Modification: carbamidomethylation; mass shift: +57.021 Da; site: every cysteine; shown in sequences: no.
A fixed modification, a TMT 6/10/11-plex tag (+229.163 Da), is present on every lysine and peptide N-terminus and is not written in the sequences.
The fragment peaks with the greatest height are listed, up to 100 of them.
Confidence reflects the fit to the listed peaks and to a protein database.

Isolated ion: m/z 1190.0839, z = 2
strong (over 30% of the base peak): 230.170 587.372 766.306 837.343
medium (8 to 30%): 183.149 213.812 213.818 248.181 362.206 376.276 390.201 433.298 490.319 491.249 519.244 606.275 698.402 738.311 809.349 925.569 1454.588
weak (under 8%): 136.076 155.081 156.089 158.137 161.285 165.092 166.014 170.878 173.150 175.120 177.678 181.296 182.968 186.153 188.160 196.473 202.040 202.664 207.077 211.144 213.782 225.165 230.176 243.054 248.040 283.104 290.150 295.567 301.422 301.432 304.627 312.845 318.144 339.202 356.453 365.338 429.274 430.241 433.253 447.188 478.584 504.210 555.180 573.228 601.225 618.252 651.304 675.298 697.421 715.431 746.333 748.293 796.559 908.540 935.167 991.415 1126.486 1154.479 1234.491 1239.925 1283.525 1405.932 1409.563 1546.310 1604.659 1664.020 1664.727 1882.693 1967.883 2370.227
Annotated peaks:
- 136.076: Imm-Y
- 155.081: int PG
- 183.149: int PI-CO
- 211.144: int PI
- 230.170: tag ion
- 318.144: int PGY
- 339.202: int PIQ
- 362.206: a1
- 376.276: y1
- 390.201: b1
- 433.298: y2
- 447.188: int PGYE
- 490.319: y3
- 491.249: a2
- 504.210: int PGYEG
- 519.244: b2
- 587.372: y4
- 606.275: b3
- 618.252: int PGYEGN
- 698.402: y5-NH3
- 715.431: y5
- 738.311: a4
- 748.293: b4-H2O
- 766.306: b4
- 809.349: a5
- 837.343: b5
- 908.540: y7-NH3
- 925.569: y7
- 991.415: b7
- 1126.486: a8
- 1154.479: b8
- 1283.525: b9
- 1454.588: b11
- 1664.727: b13
Proposed peptide: CESCAPGYEGNPIQPGGK 0.99
Mods: only the fixed ones | Precursor mass error: +5.5 ppm | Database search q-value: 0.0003 | Protein's organism: Mus musculus | Observed mass: 2378.153 Da

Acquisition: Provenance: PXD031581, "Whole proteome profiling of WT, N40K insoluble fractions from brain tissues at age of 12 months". The biological source of the sample is Mus musculus. Sample details: run type: fraction series; material: hippocampus; time: 12 months of age; extract: RIPA-insoluble fraction (8 M urea, 2% SDS); tmt mix: wild type and N40K transgenic; fraction: 32. Proteins were subjected to digestion with trypsin. Tandem mass spectra were obtained on Q Exactive HF by means of HCD fragmentation.